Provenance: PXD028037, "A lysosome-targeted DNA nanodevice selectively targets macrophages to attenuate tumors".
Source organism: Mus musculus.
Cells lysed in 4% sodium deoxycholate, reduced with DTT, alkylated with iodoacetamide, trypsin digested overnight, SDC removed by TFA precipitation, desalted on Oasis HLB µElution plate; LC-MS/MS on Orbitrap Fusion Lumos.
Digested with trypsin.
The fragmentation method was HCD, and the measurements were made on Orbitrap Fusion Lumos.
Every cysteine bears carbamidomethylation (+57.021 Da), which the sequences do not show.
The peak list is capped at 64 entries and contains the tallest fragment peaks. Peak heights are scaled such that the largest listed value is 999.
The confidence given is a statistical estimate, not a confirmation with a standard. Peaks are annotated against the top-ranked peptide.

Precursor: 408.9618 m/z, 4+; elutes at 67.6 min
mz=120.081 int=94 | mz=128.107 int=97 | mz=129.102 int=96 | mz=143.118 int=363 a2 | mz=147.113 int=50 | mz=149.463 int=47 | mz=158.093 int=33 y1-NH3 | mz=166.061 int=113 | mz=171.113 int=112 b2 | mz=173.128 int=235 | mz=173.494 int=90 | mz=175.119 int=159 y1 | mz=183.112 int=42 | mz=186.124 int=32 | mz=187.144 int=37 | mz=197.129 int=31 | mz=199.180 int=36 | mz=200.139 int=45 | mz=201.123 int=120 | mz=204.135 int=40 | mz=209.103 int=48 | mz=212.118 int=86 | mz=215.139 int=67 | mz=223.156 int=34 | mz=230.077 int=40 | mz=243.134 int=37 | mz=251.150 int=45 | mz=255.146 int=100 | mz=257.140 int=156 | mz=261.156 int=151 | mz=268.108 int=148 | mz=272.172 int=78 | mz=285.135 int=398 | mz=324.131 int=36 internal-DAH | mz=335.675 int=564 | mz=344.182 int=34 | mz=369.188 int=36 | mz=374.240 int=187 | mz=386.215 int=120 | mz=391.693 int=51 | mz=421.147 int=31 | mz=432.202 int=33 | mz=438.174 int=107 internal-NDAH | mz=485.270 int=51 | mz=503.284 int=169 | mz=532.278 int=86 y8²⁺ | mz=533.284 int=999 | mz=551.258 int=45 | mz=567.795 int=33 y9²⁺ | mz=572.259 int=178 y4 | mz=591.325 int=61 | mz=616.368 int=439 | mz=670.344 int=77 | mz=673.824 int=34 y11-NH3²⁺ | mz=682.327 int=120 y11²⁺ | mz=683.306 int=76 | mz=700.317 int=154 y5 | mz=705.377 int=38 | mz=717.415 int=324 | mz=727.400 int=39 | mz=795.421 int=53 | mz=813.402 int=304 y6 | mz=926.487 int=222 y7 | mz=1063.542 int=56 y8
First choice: VAVNDAHLLQYN(-nh3)HR
Certainty: 70%
Not ruled out: none of these (prob. 30%)